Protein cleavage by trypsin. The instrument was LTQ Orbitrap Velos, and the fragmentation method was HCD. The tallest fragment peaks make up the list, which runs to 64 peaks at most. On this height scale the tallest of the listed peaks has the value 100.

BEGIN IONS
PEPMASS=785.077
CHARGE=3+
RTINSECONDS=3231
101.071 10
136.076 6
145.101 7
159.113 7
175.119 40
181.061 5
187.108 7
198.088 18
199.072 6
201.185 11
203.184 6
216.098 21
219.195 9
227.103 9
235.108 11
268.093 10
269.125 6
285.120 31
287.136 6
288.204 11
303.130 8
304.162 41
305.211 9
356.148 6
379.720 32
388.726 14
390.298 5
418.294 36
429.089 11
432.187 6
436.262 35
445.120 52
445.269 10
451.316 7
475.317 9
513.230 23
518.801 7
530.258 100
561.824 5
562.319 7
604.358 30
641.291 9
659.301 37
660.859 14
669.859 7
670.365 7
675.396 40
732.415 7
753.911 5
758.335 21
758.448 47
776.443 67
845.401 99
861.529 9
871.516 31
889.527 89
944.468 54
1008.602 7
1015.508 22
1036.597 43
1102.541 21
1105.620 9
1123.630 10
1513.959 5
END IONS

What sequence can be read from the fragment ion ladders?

For precursor m/z 785.077 and charge 3+: neutral mass 2352.209 Da.

Beginning at water plus a proton (19.018), read the y ions from the C-terminus:
y1 175.119: +156.101 = R
y2 304.162: +129.043 = E
y4 530.258: +226.096 = possibly E + P
y5 659.301: +129.043 = E
y7 845.401: +186.100 = possibly S + V
y8 944.468: +99.067 = V
y9 1015.508: +71.040 = A
y10 1102.541: +87.033 = S
Last y ion to whole peptide (MH+): 1250.68 = a gap that this step does not resolve

Stepping through the b ions from the N-terminus, beginning from a proton (1.007):
b1 418.294: +417.287 = L/I with the terminal +304.21
b2 475.317: +57.023 = G
b3 604.358: +129.041 = E
b4 675.396: +71.038 = A
b5 776.443: +101.047 = T
b6 889.527: +113.084 = L/I
b7 1036.597: +147.070 = F
b8 1123.630: +87.033 = S

b 1123.630 plus y 1102.541 differs from the neutral mass plus two protons by 128.05 = Q

These steps get as far as [iTRAQ8plex]-LGEATLFSQSAV{186.100}E{226.096}ER, leaving the gaps open. L = Leu or Ile.

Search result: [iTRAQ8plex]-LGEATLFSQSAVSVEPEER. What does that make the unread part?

186.100: SV, 186.100 by calculation
226.096: PE, 226.095 by calculation
Peptide mass: 2352.212 Da (calculated).

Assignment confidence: 99%
What each peak is: y1 at 175.119, y2 at 304.162, y4 at 530.258, y5 at 659.301, y7 at 845.401, y8 at 944.468, y9 at 1015.508, y10 at 1102.541, b1 at 418.294, b2 at 475.317, b3 at 604.358, b4 at 675.396, b5 at 776.443, b6 at 889.527, b7 at 1036.597, b8 at 1123.630, y2-NH3 at 287.136, y4-NH3 at 513.230, y5-H2O at 641.291, b6-H2O at 871.516, b8-H2O at 1105.620, a1 at 390.298, a6 at 861.529, a7 at 1008.602, internal VS-CO at 159.113, internal VS at 187.108, internal SQ-H2O at 198.088, internal SQ at 216.098, internal EP at 227.103, internal FS at 235.108, internal SQS-H2O at 285.120, internal SQS at 303.130, internal EPE at 356.148, imm(Q) at 101.071, intact tag at 305.211